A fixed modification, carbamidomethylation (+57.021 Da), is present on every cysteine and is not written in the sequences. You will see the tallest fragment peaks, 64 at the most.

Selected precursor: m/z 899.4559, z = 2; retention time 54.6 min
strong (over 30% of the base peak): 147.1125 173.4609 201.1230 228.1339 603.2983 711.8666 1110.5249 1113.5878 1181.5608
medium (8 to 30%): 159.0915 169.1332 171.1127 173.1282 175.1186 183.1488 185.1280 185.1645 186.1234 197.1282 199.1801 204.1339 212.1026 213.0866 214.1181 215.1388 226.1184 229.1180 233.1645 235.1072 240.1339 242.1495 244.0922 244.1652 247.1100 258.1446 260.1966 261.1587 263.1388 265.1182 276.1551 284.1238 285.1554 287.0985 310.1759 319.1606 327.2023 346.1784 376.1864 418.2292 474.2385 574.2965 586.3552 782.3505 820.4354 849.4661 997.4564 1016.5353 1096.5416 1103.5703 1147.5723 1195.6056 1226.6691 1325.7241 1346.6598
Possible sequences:
  FLDPPLHEFVPTEEK (confidence 0.99)
Molecular formula: C85H124N18O25 | Matched intensity: 26% | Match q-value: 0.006 | Residues the ladder does not order: F1-L2, P4-H7, E8-F9, P11-E13
Ion assignments: y1 (147.1125), a2 (233.1645), y2-H2O (258.1446), b2 (261.1587), y2 (276.1551), b3 (376.1864), int(PPLHE) (574.2965), y5 (603.2983), y12++ (711.8666), b7 (820.4354), b9 (1096.5416), b10 (1195.6056)

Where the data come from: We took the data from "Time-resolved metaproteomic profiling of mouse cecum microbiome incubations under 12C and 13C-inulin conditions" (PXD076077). Proteolysis: trypsin. Acquisition details: instrument Orbitrap Fusion, fragmentation HCD.